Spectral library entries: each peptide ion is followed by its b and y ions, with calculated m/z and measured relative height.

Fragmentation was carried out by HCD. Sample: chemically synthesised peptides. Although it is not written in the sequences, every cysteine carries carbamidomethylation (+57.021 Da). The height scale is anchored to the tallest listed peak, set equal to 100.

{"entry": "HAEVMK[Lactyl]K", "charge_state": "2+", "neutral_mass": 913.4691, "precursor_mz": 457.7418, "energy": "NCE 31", "mz": [147.11,209.10,219.11,338.15,347.23,353.69,384.69,437.21,478.27,568.25,577.34,706.38,768.37,777.42], "relInt": [61,100,1,25,50,4,1,32,23,37,15,48,11,58], "annotation": ["y1","b2","b4(2+)","b3","y2","y5(2+)","b6(2+)","b4","y3","b5","y4","y5","b6","y6"]}

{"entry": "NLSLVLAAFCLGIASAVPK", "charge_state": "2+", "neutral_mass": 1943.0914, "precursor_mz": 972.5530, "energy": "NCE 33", "mz": [147.11,228.13,244.17,315.17,414.27,527.32,711.44,1233.67,1417.79], "relInt": [15,7,7,5,10,64,12,67,100], "annotation": ["y1","b2","y2","b3","y4","b5","b7","y12","y14"]}

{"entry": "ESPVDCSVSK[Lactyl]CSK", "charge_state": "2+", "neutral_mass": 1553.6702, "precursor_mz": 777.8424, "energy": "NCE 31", "mz": [147.11,217.08,234.14,314.13,394.18,413.20,528.23,621.28,669.81,681.32,713.32,1142.48,1338.60], "relInt": [100,31,61,28,6,28,23,13,15,2,23,25,2], "annotation": ["y1","b2","y2","b3","y3","b4","b5","y10(2+)","y11(2+)","y5","y12(2+)","y9","y11"]}

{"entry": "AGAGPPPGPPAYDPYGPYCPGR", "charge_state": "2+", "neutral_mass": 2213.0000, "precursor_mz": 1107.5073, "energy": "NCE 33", "mz": [175.12,257.12,329.19,354.18,451.23,489.22,605.30,749.34,805.36,806.36,882.40,930.92,979.45,1007.96,1066.48,1148.54,1181.50,1344.57,1512.66,1609.71,1666.73,1763.78,1860.84], "relInt": [11,7,11,12,11,5,6,7,13,11,3,39,19,3,100,3,3,4,9,19,7,14,11], "annotation": ["y1","b4","y3","b5","b6","y4","b8","y6","y14(2+)","y7","y16(2+)","y17(2+)","y18(2+)","y19(2+)","y9","b13","y10","y11","y13","y14","y15","y16","y17"]}

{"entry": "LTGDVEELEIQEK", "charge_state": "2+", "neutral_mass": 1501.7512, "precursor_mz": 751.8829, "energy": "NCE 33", "mz": [147.11,215.14,272.16,276.16,387.19,404.21,486.26,517.30,615.30,646.34,695.34,744.34,759.42,857.43,888.47,986.47,1017.51,1116.58,1231.61,1288.63,1389.67], "relInt": [11,61,3,18,71,44,7,57,5,42,2,9,52,4,54,7,100,39,17,87,26], "annotation": ["y1","b2","b3","y2","b4","y3","b5","y4","b6","y5","y12(2+)","b7","y6","b8","y7","b9","y8","y9","y10","y11","y12"]}

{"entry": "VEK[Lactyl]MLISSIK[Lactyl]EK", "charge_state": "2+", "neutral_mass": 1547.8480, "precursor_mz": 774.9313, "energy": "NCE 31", "mz": [147.11,229.12,276.16,382.21,429.23,437.24,476.27,560.27,676.39,725.40,763.42,786.44,876.50,989.59,1120.63,1320.74], "relInt": [56,57,13,5,100,2,39,12,24,1,87,5,75,57,45,12], "annotation": ["y1","b2","y2","y6(2+)","b3","b7(2+)","y3","b4","y5","y11(2+)","y6","b6","y7","y8","y9","y10"]}